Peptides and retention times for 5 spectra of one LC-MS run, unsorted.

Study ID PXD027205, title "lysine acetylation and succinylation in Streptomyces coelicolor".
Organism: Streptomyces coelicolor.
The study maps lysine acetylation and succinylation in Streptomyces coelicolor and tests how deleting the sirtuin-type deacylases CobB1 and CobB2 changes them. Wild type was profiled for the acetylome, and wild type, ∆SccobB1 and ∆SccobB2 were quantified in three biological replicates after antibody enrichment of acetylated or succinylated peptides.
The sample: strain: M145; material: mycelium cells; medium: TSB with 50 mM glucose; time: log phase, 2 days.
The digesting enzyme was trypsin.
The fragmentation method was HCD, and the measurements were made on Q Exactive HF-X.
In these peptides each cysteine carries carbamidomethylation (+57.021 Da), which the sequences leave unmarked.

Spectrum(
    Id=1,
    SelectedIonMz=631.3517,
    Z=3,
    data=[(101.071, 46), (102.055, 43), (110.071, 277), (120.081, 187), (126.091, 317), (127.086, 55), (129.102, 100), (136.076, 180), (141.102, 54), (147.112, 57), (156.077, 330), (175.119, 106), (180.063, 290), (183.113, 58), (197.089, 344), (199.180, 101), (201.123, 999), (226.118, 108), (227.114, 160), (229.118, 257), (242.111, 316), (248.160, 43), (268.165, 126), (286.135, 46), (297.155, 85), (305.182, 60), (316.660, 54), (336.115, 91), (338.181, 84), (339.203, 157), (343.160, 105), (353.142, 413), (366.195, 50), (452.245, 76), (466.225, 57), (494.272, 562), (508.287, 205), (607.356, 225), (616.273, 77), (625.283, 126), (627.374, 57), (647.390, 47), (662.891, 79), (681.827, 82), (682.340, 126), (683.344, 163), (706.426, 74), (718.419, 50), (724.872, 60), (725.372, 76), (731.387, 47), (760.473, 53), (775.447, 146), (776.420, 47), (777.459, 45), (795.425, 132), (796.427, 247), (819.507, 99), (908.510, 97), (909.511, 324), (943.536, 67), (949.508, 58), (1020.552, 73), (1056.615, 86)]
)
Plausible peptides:
1) DINPQAPTHVLVIPK[+42.0106]AH	0.99
Ion assignments:
  101.071 immonium Q
  110.071 immonium H
  126.091 immonium K(ac)-NH3
  156.077 y1+
  201.123 a2+
  227.114 y2+
  229.118 b2+
  297.155 int. PQA
  338.181 int. THV
  339.203 int. PK[+42.0106]A
  343.160 b3+
  494.272 y4+
  607.356 y5+
  627.374 y11++
  647.390 int. PTHVLV
  662.891 y12++
  706.426 y6+
  775.447 y14++
  819.507 y7+
Elution time: 29.2 minutes

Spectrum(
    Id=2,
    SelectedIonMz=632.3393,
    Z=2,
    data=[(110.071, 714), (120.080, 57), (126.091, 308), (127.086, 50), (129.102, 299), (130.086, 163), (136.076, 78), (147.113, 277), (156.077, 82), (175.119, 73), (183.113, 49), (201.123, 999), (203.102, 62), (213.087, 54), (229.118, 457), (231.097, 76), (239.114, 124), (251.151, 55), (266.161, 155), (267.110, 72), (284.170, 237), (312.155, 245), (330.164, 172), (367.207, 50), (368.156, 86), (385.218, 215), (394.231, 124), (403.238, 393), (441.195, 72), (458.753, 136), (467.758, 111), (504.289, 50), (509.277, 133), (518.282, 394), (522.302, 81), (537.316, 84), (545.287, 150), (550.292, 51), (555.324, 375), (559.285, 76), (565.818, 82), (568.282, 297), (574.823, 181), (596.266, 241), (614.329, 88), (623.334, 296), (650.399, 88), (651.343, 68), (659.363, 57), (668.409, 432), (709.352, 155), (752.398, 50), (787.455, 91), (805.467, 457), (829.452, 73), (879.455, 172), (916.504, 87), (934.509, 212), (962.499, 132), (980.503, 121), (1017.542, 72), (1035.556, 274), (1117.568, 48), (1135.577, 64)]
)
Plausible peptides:
1) DLTEHLK[+42.0106]THK	0.99
Ion assignments:
  110.071 immonium H
  126.091 immonium K(ac)-NH3
  129.102 y1-H2O+
  130.086 y1-NH3+
  147.113 y1+
  201.123 a2+
  203.102 int. TE-CO
  213.087 int. TE-H2O
  229.118 b2+
  231.097 int. TE
  239.114 int. TH
  251.151 int. HL
  266.161 y2-H2O+
  267.110 int. EH
  284.170 y2+
  312.155 b3-H2O+
  330.164 b3+
  367.207 y3-H2O+
  368.156 int. TEH
  385.218 y3+
  394.231 y6-H2O++
  403.238 y6++
  441.195 b4-H2O+
  458.753 y7-H2O++
  467.758 y7++
  509.277 y8-H2O++
  518.282 y8++
  522.302 int. HLK[+42.0106]T
  537.316 y4-H2O+
  555.324 y4+
  559.285 b9++
  565.818 y9-H2O++
  574.823 y9++
  596.266 b5+
  623.334 precursor-H2O++
  650.399 y5-H2O+
  668.409 y5+
  709.352 b6+
  787.455 y6-H2O+
  805.467 y6+
  879.455 b7+
  916.504 y7-H2O+
  934.509 y7+
  962.499 b8-H2O+
  980.503 b8+
  1017.542 y8-H2O+
  1035.556 y8+
  1117.568 b9+
Elution time: 9.3 minutes

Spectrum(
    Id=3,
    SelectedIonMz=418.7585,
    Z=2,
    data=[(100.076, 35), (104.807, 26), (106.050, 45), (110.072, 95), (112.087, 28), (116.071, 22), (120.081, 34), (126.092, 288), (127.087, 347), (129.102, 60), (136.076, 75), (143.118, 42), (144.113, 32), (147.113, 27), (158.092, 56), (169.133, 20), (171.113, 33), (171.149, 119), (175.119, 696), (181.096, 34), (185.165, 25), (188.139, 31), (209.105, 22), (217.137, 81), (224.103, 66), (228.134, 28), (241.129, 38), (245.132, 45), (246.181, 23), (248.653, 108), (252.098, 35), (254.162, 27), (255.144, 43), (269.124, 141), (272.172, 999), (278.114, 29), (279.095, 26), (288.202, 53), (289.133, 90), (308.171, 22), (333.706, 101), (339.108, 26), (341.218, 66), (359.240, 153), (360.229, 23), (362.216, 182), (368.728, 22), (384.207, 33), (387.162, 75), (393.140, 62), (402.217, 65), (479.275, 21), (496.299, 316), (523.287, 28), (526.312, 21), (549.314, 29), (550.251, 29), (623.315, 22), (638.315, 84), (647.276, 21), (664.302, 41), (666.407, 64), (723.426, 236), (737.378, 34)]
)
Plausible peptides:
1) LGK[+42.0106]HAIR	0.99
Ion assignments:
  110.072 immonium H
  112.087 immonium R-NH3
  126.092 immonium K(ac)-NH3
  143.118 a2+
  158.092 y1-NH3+
  171.113 b2+
  175.119 y1+
  248.653 y4++
  288.202 y2+
  333.706 y5++
  341.218 b3+
  359.240 y3+
  362.216 y6++
  479.275 y4-NH3+
  496.299 y4+
  549.314 b5+
  666.407 y5+
  723.426 y6+
Elution time: 6.2 minutes

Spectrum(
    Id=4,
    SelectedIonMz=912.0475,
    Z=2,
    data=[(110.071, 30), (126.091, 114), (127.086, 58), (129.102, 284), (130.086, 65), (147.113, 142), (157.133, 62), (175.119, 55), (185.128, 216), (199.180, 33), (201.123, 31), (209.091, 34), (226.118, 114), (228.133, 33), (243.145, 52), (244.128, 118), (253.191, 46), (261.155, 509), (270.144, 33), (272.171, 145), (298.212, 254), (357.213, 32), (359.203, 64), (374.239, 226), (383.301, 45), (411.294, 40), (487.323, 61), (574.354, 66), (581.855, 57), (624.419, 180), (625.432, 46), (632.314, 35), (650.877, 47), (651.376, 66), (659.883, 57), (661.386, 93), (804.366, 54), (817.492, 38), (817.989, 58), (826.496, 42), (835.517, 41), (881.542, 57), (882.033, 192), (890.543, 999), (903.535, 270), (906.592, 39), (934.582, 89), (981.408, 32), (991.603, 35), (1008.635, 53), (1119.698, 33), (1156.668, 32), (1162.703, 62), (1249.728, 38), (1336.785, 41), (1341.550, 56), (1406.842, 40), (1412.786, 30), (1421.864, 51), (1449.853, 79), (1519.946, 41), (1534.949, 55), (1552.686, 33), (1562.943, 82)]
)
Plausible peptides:
1) IALIGRPNVGK[+43.0058]SSLLNK	0.90
Ion assignments:
  129.102 y1-H2O+
  130.086 y1-NH3+
  147.113 y1+
  157.133 a2+
  185.128 b2+
  201.123 int. SL
  228.133 int. LN
  243.145 y2-H2O+
  244.128 y2-NH3+
  261.155 y2+
  298.212 b3+
  357.213 y3-NH3+
  374.239 y3+
  383.301 a4+
  411.294 b4+
  487.323 y4+
  574.354 y5+
  581.855 b11++
  624.419 b6+
  659.883 b13-H2O++
  661.386 y6+
  835.517 b8+
  903.535 precursor-NH3++
  906.592 a9+
  934.582 b9+
  991.603 b10+
  1162.703 b11+
  1249.728 b12+
  1412.786 y13+
  1421.864 a14+
  1449.853 b14+
  1534.949 a15+
  1562.943 b15+
Elution time: 25.6 minutes

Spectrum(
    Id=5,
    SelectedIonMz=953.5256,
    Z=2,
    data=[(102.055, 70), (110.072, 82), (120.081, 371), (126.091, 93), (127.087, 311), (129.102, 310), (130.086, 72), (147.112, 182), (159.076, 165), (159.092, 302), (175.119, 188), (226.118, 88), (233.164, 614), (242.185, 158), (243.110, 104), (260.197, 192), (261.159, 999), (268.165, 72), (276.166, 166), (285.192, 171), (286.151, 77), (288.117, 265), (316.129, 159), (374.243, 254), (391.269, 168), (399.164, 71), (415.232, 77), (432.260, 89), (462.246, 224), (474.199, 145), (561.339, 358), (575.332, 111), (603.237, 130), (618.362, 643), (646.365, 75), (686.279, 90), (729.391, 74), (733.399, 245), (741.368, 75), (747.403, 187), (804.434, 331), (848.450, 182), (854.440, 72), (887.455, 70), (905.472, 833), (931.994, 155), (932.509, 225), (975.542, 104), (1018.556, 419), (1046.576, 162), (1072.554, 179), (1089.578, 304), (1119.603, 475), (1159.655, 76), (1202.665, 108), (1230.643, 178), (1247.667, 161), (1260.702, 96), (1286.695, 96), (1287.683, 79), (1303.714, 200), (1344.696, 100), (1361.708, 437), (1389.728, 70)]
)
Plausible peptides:
1) LFLK[+43.0058]NQTLGTEGPGFLK	0.90
Ion assignments:
  102.055 immonium E
  120.081 immonium F
  129.102 y1-H2O+
  130.086 y1-NH3+
  147.112 y1+
  159.076 int. GT
  233.164 a2+
  242.185 y2-H2O+
  243.110 int. NQ
  260.197 y2+
  261.159 b2+
  285.192 int. LK[+43.0058]
  286.151 int. K[+43.0058]N
  288.117 int. GTE
  374.243 b3+
  415.232 int. PGFL
  432.260 int. FLK[+43.0058]
  561.339 y5+
  618.362 y6+
  729.391 y7-H2O+
  747.403 y7+
  848.450 y8+
  887.455 y9-H2O+
  905.472 y9+
  1018.556 y10+
  1119.603 y11+
  1159.655 b10+
  1230.643 y12-NH3+
  1247.667 y12+
  1361.708 y13+
Elution time: 37.6 minutes